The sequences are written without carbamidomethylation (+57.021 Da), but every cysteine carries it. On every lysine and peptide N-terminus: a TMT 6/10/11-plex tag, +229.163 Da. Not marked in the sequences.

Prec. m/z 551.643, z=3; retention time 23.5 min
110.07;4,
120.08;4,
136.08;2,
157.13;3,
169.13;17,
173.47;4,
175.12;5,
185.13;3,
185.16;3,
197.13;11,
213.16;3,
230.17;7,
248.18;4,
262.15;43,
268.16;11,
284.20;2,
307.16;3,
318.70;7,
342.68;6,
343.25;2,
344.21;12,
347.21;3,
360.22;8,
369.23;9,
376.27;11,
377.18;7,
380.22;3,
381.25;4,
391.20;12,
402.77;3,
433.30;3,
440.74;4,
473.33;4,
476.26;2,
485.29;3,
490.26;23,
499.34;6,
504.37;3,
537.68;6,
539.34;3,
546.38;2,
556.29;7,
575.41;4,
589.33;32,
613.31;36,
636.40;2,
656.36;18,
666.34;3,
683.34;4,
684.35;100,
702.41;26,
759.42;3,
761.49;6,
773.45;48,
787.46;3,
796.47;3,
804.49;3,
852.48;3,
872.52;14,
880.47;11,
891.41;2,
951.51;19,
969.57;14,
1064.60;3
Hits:
1. NPDGAPVALVIDSR | firm, 99%
What each peak is: 684.35 b5, 773.45 y7, 262.15 y2, 613.31 b4, 589.33 y5, 702.41 y6, 490.26 y4, 951.51 b8, 656.36 a5, 169.13 internal-PV-CO, 969.57 y9, 872.52 y8, 344.21 b1, 880.47 b7, 197.13 internal-PV, 268.16 internal-APV, 556.29 b3, 230.17 tag ion, 377.18 y3, 175.12 y1, 381.25 internal-PVAL, 666.34 b5-H2O, 485.29 y9++, 1064.60 b9, 852.48 a7, 185.16 internal-LV-CO, 185.13 internal-AL, 157.13 internal-AL-CO, 213.16 internal-LV, 284.20 internal-VAL

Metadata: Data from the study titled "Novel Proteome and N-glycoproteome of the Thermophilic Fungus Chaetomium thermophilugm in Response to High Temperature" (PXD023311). In terms of species, the sample is from Thermochaetoides thermophila. Proteins were cut into peptides with trypsin. MS/MS on Q Exactive Plus, fragmentation by HCD.